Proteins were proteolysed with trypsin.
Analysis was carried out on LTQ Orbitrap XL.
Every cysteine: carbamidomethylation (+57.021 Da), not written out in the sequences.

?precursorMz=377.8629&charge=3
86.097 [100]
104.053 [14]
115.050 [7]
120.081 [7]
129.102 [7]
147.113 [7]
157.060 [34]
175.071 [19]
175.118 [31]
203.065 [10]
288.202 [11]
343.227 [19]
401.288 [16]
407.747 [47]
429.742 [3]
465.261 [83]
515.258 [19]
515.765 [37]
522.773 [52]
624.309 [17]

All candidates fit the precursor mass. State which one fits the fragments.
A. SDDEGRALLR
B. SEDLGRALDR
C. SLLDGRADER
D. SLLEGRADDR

Which one? A, SDDEGRALLR. The matched b and y ions number 8 for A, 2 for B, 2 for C and 2 for D.

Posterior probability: 99%
What each peak is: 86.10 -> immonium L/I, 175.07 -> a2, 175.12 -> y1, 203.07 -> b2, 288.20 -> y2, 343.23 -> y6 2+, 401.29 -> y3, 407.75 -> y7 2+, 465.26 -> y8 2+, 522.77 -> y9 2+